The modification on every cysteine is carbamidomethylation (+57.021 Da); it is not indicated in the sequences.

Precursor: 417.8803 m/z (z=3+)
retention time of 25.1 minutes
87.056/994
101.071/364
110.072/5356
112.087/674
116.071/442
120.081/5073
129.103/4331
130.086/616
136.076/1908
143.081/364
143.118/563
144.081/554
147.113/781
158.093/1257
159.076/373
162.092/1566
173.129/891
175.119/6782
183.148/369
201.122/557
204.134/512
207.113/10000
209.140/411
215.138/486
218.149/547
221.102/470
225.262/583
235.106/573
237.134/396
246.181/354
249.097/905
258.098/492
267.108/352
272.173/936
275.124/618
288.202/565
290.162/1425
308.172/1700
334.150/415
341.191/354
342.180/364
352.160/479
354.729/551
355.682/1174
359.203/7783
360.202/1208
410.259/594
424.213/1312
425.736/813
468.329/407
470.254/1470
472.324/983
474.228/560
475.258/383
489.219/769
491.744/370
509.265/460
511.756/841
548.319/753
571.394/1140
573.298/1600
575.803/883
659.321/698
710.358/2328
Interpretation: SFGLHHVDPSR, confident, 99%
Modified residues: none; Precursor error: +2.8 ppm; Share of listed intensity explained: 60%; Bonds covered: 7 of 10; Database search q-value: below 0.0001; Protein match: Small ribosomal subunit biogenesis GTPase RsgA (rsgA, A0ABY6IBP7); Protein's organism: Streptomyces peucetius
Fragment assignments: y1 +R = 175.12; y3 +PS = 359.20; y4 +D = 474.23; y5 +V = 573.30; y6 +H = 710.36; y6++ = 355.68; y7++ +H = 424.21; y9++ +GL = 509.27; b2 +SF = 235.11; y1-NH3 = 158.09; y3-H2O = 341.19; y3-NH3 = 342.18; a2 = 207.11; int(HV-CO) = 209.14; int(HV) = 237.13; int(HH) = 275.12; int(GLH) = 308.17; int(HVD) = 352.16; int(HHVD) = 489.22; imm. H = 110.07; imm. R-NH3 = 112.09; imm. F = 120.08

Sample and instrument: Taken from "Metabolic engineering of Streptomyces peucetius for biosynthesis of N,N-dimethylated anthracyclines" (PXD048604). In terms of species, the sample is from Streptomyces peucetius subsp. caesius. Peptides were generated by digestion with trypsin. The fragmentation method was HCD, and the measurements were made on Q Exactive HF.